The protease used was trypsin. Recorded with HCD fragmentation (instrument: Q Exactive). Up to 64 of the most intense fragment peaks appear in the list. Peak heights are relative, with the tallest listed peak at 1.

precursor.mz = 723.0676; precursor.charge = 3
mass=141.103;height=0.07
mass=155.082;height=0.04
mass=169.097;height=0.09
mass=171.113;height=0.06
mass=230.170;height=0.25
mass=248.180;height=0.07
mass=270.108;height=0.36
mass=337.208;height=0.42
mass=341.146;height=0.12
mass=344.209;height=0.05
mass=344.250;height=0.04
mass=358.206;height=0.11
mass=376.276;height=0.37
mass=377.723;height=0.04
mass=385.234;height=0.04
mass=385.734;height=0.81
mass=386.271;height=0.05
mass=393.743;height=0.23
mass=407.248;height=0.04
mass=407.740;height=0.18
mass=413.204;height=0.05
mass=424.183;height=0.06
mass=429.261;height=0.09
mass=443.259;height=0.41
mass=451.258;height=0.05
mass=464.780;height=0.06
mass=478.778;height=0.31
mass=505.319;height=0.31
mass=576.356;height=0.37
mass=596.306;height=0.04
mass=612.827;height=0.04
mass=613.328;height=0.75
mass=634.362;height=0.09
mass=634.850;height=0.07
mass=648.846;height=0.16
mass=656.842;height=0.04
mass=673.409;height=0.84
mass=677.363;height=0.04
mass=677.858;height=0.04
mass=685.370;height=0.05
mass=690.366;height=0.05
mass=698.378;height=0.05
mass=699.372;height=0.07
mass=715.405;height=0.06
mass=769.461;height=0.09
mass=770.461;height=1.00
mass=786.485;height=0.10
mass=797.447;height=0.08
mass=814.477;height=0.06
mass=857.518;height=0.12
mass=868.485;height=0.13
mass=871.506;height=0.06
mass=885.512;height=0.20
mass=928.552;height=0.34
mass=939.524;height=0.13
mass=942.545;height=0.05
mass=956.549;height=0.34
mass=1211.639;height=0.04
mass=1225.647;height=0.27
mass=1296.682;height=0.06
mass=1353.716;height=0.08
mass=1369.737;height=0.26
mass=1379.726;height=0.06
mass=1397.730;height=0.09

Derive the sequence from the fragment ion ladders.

The precursor has m/z 723.0676 and charge 3+, which gives a neutral mass of 2166.181 Da.

Start at 19.018 (water plus a proton) and follow the y series from the C-terminus:
y1 376.276: +357.258 = K(+229.16)
y2 505.319: +129.043 = E
y3 576.356: +71.037 = A
y4 673.409: +97.053 = P
y5 770.461: +97.052 = P
y6 871.506: +101.045 = T
y7 942.545: +71.039 = A
y 1211.639: +269.094 = a gap (residues unknown)
y 1353.716: +142.077 = a mass that would fit A + A
Intact peptide (MH+) less the final y ion: 813.47 = a gap (residues unknown)

In the b series, reading runs from the N-terminus and begins at a proton (1.007):
b1 386.271: +385.264 = R with the terminal +229.16
b 715.405: +329.134 = a gap (residues unknown)
b 814.477: +99.072 = V
b 885.512: +71.035 = A
b 956.549: +71.037 = A
b 1225.647: +269.098 = a gap (residues unknown)
b 1296.682: +71.035 = A
b 1397.730: +101.048 = T

Together the steps give [TMT6plex]-R[329.134]VAA[269.098]ATPPAEK[TMT6plex], with each open stretch written as its mass.

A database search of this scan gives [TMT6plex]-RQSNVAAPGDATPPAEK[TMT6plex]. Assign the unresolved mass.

329.134 Da is QSN, whose residues add up to 329.134.
269.098 Da is PGD, whose residues add up to 269.101.
Calculated mass 2166.180 Da; observed 2166.181 Da.

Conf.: very high, 99%
Fragment matches:
internal AP-CO 141.103
internal PG 155.082
internal AP 169.097
internal VA 171.113
whole tag 230.170
internal PGD 270.108
y4 2+ 337.208
internal APGD 341.146
b4 2+ 358.206
y1 376.276
y5 2+ 385.734
b1 386.271
b5 2+ 407.740
b6 2+ 443.259
b7 2+ 478.778
y2 505.319
y3 576.356
b10 2+ 613.328
b11 2+ 648.846
y4 673.409
y12 2+ 677.363
y12 2+ isotope 677.858
b12-H2O 2+ 690.366
b4-NH3 698.378
b12 2+ 699.372
b4 715.405
y5 770.461
b5-NH3 797.447
b5 814.477
a6 857.518
b6-NH3 868.485
y6 871.506
b6 885.512
a7 928.552
b7-NH3 939.524
y7 942.545
b7 956.549
y10 1211.639
b10 1225.647
b11 1296.682
y12 1353.716
a12 1369.737
b12-H2O 1379.726
b12 1397.730